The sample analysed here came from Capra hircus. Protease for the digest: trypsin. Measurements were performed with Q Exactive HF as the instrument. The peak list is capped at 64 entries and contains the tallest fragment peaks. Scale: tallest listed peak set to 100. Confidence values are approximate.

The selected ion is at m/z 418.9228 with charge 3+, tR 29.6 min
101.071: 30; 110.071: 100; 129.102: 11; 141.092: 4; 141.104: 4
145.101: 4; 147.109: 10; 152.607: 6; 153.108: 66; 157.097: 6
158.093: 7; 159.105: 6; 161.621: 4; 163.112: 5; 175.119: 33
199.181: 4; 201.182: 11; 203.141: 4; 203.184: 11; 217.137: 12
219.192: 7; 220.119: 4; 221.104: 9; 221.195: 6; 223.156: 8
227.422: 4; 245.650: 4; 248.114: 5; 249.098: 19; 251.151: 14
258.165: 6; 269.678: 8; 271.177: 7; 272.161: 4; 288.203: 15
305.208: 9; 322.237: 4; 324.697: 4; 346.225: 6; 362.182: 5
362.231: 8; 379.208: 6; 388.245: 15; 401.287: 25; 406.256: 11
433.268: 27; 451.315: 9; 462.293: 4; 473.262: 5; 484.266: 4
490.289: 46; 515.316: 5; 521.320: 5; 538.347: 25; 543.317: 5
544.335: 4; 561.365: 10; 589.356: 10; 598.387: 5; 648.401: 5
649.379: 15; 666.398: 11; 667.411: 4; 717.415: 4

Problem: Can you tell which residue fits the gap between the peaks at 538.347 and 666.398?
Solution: Spacing 128.051 -> glutamine (Q), residue mass 128.059.

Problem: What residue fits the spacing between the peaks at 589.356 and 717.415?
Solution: It works out to 128.059, which fits glutamine (Q) (residue mass 128.059).

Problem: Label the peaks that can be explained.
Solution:
y(1) 175.119
y(2) 288.203
y(3) 401.287
y(4) 538.347
y(4)^2+ 269.678
y(5) 666.398
b(1) 433.268
b(2) 490.289
b(3) 589.356
b(4) 717.415
y(1)-17 158.093
y(2)-17 271.177
y(4)-17 521.320
y(5)-17 649.379
b(2)-17 473.262
a(2) 462.293
a(3) 561.365
int GV-28 129.102
int GV 157.097
int HL-28 223.156
int HL 251.151
int QHL 379.208
imm. Q 101.071
imm. H 110.071

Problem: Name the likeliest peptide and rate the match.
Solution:
- [iTRAQ8plex]-QGVQHLLR: 99%